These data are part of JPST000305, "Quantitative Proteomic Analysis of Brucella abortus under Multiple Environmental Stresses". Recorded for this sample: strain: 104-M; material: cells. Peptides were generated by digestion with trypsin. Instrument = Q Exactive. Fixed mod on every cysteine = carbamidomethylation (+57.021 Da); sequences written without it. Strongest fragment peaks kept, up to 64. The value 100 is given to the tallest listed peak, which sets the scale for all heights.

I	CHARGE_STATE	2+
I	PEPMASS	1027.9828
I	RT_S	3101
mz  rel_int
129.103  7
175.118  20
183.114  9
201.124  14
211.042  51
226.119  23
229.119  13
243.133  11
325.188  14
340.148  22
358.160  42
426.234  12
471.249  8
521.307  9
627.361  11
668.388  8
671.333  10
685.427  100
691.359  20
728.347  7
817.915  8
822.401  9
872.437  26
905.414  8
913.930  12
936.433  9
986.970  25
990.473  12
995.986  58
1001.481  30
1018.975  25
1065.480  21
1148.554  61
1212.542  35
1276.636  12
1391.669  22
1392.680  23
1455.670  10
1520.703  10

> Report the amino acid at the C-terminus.
R (arginine).

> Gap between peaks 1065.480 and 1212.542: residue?
The observed gap, 147.062, agrees with the residue mass of phenylalanine (F), 147.068.

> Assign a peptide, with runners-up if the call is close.
* EVELEDKFENMGAQM(+15.99)LR (fairly high, 95%)

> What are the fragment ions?
175.118: y(1); 201.124: a(2); 229.119: b(2); 340.148: b(3)-H2O; 358.160: b(3); 471.249: b(4); 627.361: y(6)-CH4SO; 691.359: y(6); 728.347: y(12)++; 822.401: y(7); 872.437: y(8)-CH4SO; 905.414: y(15)-NH3++; 913.930: y(15)++; 936.433: y(8); 990.473: b(8); 995.986: prec-CH4SO++; 1001.481: y(9)-CH4SO; 1018.975: prec-H2O++; 1065.480: y(9); 1148.554: y(10)-CH4SO; 1212.542: y(10); 1391.669: y(12)-CH4SO; 1392.680: y(12)-CH4SO iso1; 1455.670: y(12)

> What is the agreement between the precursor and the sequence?
Calculation gives m/z 1027.9797, hence an error of +3.0 ppm.

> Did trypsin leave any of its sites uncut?
Cleavage did not occur after K7; the total is 1.

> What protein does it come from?
Chaperonin GroEL (groEL, P0CB35), residues 59 to 75.